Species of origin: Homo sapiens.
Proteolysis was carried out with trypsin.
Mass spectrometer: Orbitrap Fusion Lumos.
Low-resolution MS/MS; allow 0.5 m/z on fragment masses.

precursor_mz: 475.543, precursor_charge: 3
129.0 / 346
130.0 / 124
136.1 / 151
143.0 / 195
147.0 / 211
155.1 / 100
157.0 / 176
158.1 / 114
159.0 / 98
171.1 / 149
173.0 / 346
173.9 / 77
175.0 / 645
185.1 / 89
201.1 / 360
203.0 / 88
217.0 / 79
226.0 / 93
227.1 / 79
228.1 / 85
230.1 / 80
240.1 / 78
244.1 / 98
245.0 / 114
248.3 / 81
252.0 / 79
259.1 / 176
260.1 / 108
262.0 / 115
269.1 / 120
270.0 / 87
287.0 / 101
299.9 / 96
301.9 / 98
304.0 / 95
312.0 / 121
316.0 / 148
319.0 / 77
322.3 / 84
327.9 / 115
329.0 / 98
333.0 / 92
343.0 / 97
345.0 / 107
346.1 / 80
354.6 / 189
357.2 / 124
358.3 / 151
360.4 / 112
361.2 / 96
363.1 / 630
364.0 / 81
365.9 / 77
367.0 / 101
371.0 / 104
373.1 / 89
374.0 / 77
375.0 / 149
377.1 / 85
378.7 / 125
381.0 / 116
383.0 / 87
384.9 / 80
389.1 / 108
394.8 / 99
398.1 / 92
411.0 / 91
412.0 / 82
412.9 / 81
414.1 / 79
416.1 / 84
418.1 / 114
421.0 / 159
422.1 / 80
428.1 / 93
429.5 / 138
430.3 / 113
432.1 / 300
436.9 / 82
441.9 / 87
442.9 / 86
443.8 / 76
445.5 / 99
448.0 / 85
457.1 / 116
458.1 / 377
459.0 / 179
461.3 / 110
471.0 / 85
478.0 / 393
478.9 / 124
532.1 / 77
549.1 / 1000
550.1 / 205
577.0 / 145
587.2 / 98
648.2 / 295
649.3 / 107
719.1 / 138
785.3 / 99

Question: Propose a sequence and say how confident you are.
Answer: {"AESSSDEAVADTSR": "99%"}

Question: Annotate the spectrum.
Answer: {"y5": 549.1, "y1": 175.0, "y3": 363.1, "y4": 478.0, "b2": 201.1, "a2": 173.0, "y6": 648.2, "y5 M+1": 550.1, "y1-H2O": 157.0, "b4": 375.0, "y4 M+1": 478.9, "y2": 262.0, "y2-NH3": 245.0, "b8 2+": 389.1, "y6 M+1": 649.3, "y3 M+1": 364.0}

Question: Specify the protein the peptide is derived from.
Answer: Laminin subunit alpha-4 (LAMA4, Q16363), residues 683 to 696.

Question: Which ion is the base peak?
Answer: The identity of the m/z 549.1 peak is y5: the last 5 residues (ADTSR), charge 1+.

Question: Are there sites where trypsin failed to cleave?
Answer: None.